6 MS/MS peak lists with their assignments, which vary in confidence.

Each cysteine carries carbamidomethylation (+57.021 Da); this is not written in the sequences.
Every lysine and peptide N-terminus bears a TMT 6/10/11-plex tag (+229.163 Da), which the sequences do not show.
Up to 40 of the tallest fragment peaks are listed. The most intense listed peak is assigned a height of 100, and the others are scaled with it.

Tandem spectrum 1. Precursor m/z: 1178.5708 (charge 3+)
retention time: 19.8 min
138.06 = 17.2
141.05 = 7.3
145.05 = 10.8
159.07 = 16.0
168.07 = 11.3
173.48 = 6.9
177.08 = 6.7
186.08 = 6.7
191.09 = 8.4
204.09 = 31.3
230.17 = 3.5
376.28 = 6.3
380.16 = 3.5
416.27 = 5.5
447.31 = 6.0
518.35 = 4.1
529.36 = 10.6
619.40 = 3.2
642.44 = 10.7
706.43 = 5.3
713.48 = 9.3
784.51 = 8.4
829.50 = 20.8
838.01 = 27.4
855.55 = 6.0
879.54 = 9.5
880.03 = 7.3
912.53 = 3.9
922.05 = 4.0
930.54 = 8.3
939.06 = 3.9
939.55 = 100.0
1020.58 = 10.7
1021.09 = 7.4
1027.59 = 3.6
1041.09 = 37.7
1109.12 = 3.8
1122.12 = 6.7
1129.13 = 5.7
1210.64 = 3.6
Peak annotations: 939.55 [Y1²⁺] | 1041.09 [Y2²⁺] | 204.09 [HexNAc oxonium] | 838.01 [Y0²⁺] | 138.06 [HexNAc fragment oxonium] | 168.07 [HexNAc-2H2O oxonium] | 642.44 [b4] | 529.36 [b3] | 713.48 [b5] | 784.51 [b6] | 186.08 [HexNAc-H2O oxonium] | 1122.12 [Y3²⁺] | 376.28 [y1] | 447.31 [y2] | 855.55 [b7] | 416.27 [b2] | 706.43 [y5] | 518.35 [y3] | 230.17 [cleaved tag] | 619.40 [y4]
Interpretation: SVIIAAANSTAAK carrying about 1858 Da of N-glycan of unsettled composition, taking the precursor as the M+1 isotope peak 90%
Observed mass: 3532.691 Da

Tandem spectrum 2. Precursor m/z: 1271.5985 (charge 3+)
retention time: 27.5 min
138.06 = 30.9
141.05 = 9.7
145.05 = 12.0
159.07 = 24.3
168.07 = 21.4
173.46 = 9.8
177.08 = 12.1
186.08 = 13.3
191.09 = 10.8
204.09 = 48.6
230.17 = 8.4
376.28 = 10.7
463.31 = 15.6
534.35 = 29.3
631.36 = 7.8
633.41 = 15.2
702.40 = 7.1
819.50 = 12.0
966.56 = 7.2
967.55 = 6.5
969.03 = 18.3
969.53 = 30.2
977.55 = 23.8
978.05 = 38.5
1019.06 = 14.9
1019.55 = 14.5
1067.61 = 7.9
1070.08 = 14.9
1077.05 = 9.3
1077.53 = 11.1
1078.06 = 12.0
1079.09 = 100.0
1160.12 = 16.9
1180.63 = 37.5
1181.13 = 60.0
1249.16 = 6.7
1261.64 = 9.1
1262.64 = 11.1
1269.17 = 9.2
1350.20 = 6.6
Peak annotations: 1079.09 [Y1²⁺] | 204.09 [HexNAc oxonium] | 978.05 [Y0²⁺+i] | 1180.63 [Y2²⁺] | 138.06 [HexNAc fragment oxonium] | 534.35 [y3] | 977.55 [Y0²⁺] | 168.07 [HexNAc-2H2O oxonium] | 463.31 [y2] | 633.41 [y4] | 186.08 [HexNAc-H2O oxonium] | 819.50 [y5] | 376.28 [y1] | 1261.64 [Y3²⁺] | 230.17 [cleaved tag] | 1067.61 [y7] | 631.36 [b4] | 966.56 [y6] | 702.40 [b5]
Interpretation: SSNLANATFWVASK, glycosylated (about 1858 Da of glycan, composition uncertain), taking the precursor as the M+1 isotope peak 90%
Observed mass: 3811.774 Da

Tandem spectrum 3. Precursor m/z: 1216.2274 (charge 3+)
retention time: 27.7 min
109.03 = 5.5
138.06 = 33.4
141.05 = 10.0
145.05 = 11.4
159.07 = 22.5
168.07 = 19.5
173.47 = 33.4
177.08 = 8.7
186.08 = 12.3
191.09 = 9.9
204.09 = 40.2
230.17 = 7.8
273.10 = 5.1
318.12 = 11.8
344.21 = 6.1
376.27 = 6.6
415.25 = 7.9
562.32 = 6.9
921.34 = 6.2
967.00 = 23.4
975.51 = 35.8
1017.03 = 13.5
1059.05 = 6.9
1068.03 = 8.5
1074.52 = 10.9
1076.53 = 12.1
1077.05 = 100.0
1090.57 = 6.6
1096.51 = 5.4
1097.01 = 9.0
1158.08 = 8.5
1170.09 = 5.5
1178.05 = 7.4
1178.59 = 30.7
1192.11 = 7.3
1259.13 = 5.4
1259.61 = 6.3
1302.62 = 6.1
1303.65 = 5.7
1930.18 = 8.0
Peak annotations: no ion series assigned
Interpretation: unknown
Observed mass: 3645.660 Da

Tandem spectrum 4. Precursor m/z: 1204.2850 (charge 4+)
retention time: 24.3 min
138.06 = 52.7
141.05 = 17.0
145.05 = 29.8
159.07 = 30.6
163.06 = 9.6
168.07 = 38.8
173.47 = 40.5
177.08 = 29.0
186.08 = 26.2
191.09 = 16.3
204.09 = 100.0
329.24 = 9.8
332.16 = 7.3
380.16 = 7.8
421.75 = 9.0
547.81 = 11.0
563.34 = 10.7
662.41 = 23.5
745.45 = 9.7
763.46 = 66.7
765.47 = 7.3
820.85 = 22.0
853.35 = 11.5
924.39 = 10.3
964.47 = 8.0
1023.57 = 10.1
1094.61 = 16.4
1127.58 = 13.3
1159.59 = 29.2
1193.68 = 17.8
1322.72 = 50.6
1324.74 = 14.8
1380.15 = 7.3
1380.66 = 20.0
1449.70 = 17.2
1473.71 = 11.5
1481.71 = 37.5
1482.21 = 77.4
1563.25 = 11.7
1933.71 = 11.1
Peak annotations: 204.09 [HexNAc oxonium] | 1482.21 [Y1²⁺+i] | 763.46 [b5] | 138.06 [HexNAc fragment oxonium] | 1322.72 [b10] | 168.07 [HexNAc-2H2O oxonium] | 1481.71 [Y1²⁺] | 186.08 [HexNAc-H2O oxonium] | 662.41 [b4] | 1380.66 [Y0²⁺+i] | 1193.68 [b9] | 1094.61 [b8] | 563.34 [b3] | 1023.57 [b7] | 329.24 [b1] | 745.45 [b5-H2O] | 1380.15 [Y0²⁺] | 332.16 [PYA internal]
Interpretation: VAYVTPYAVEPCM[Oxidation]QALAGGSCNR plus an N-glycan near 2054 Da; its composition is open, taking the precursor as the M+1 isotope peak 90%
Observed mass: 4813.111 Da

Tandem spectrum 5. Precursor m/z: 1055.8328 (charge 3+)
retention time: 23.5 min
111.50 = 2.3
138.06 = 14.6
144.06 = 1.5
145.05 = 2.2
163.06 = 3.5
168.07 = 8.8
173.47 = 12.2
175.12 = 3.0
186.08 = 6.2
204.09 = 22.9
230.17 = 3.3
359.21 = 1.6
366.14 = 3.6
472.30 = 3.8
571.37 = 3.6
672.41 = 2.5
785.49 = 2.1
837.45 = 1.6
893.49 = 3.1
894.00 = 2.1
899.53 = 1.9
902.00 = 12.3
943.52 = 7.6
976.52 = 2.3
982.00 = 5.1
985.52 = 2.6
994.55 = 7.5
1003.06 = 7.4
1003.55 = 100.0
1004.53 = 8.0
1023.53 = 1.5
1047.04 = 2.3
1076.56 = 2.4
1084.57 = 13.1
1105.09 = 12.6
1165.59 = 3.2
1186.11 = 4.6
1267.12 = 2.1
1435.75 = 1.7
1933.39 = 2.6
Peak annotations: 1003.55 [Y1²⁺] | 204.09 [HexNAc oxonium] | 138.06 [HexNAc fragment oxonium] | 1105.09 [Y2²⁺] | 902.00 [Y0²⁺] | 168.07 [HexNAc-2H2O oxonium] | 186.08 [HexNAc-H2O oxonium] | 1186.11 [Y3²⁺] | 472.30 [b2] | 571.37 [b3] | 366.14 [HexHexNAc oxonium] | 230.17 [cleaved tag] | 175.12 [y1] | 672.41 [b4] | 1076.56 [Y1+Fuc²⁺] | 1267.12 [Y4²⁺] | 785.49 [b5] | 899.53 [b6] | 359.21 [b1] | 144.06 [HexNAc fragment oxonium]
Interpretation: ELVTINMAN[Glycan:HexNAc2Hex5Fuc1]QTALR 90%
Intensity explained: 70% | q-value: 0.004 | Observed mass: 3164.477 Da

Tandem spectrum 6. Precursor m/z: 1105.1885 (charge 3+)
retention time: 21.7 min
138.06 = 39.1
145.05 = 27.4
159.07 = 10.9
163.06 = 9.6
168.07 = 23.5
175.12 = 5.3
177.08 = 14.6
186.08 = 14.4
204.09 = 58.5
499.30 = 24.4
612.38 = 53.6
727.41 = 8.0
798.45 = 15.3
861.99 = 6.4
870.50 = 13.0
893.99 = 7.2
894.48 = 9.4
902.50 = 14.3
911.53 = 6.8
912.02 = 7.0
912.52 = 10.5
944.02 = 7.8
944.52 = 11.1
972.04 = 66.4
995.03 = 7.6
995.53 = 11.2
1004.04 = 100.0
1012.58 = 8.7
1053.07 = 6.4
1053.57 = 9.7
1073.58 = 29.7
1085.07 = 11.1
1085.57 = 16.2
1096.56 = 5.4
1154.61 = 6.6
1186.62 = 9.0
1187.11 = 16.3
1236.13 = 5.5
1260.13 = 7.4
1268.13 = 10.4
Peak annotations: no ion series assigned
Interpretation: no peptide assigned
Observed mass: 3312.544 Da

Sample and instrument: The biological material was derived from Chlamydomonas reinhardtii. Cleavage enzyme: trypsin. Peptides were fragmented with HCD and the spectra were recorded on Orbitrap Fusion.